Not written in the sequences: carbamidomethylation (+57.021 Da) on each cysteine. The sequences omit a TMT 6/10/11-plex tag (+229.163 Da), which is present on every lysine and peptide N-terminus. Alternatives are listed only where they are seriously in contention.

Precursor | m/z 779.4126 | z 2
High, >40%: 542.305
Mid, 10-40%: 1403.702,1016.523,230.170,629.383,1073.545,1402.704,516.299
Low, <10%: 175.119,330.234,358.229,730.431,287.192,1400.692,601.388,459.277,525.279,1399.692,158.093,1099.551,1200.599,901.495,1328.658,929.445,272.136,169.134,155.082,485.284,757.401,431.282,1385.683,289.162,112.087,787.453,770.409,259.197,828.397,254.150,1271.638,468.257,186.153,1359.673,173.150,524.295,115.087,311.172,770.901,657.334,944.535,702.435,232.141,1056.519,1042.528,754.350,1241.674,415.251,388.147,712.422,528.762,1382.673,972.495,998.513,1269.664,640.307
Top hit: GATGLTGNDGPVGGR
How sure: firm
Not ruled out: none close
Molecular formula: C61[13C]4H109N20[15N]O23
Monoisotopic mass: 1556.8110 Da
Intensity explained: 79%
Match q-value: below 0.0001
Precursor neutral mass: 1556.811 Da
Interpreted peaks:
175.119: y1
232.141: y2
289.162: y3
485.284: y5
542.305: y6
657.334: y7
828.397: y9
929.445: y10
1042.528: y11
1099.551: y12
1200.599: y13
1271.638: y14
287.192: b1
358.229: b2
459.277: b3
516.299: b4
629.383: b5
730.431: b6
787.453: b7
901.495: b8
1016.523: b9
1073.545: b10
1269.664: b12
158.093: y1-NH3
272.136: y3-NH3
468.257: y5-NH3
525.279: y6-NH3
640.307: y7-NH3
754.350: y8-NH3
712.422: b6-H2O
998.513: b9-H2O
1056.519: b10-NH3
259.197: a1
330.234: a2
431.282: a3
601.388: a5
702.435: a6
1241.674: a12
770.409: precursor-H2O^2
770.901: precursor-NH3^2
155.082: int GP
254.150: int GPV
311.172: int GPVG
388.147: int TGND
112.087: immonium R-NH3
230.170: whole tag

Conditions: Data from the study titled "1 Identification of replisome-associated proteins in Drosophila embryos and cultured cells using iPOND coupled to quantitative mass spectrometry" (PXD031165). Sample species: Drosophila melanogaster. Conditions of this sample: extract: iPOND streptavidin pull-down of EdU-labelled nascent chromatin; multiplexed conditions: EdU pulse and thymidine chase replicates. Proteolysis: trypsin. Peptides were fragmented with HCD.